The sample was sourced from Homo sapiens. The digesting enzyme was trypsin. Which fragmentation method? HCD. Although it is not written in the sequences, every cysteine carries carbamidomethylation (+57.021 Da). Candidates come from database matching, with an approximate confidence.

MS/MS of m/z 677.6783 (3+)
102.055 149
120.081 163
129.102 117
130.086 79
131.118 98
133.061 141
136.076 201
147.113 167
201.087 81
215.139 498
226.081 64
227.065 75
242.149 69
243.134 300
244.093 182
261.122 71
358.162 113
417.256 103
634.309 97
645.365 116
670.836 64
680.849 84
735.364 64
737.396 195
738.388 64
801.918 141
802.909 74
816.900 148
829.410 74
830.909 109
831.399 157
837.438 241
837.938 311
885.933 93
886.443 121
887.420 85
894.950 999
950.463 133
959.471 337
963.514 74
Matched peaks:
| m/z | ion |
|---|---|
| 147.113 | y(1)+ +K |
| 417.256 | y(3)+ +RN |
| 645.365 | y(5)+ +LD |
| 680.849 | y(11)++ |
| 737.396 | y(12)++ +I |
| 801.918 | y(13)++ +E |
| 837.438 | y(14)++ +A |
| 894.950 | y(15)++ +D |
| 959.471 | y(16)++ +Q[+0.9840] |
| 243.134 | b(2)+ +LQ[+0.9840] |
| 358.162 | b(3)+ +D |
| 885.933 | b(15)++ |
| 129.102 | y(1)-H2O+ |
| 130.086 | y(1)-NH3+ |
| 886.443 | y(15)-NH3++ |
| 950.463 | y(16)-H2O++ |
| 215.139 | a(2)+ |
| 201.087 | int. AE |
| 102.055 | Imm-E |
| 837.938 | y(14)++ iso1 |
Proposed sequence: LQ[+0.9840]DAEIARLMEDLDRNK
Confidence: 0.99
Modifications: deamidation on Q2
Molecular formula: C84H143N25O31S
Mass error: +1.4 ppm
Protein match: Protein S100-A6 (S100A6, P06703)
Protein positions: 48-64
Order not fixed by the main ion series: A7-D12, L13-D14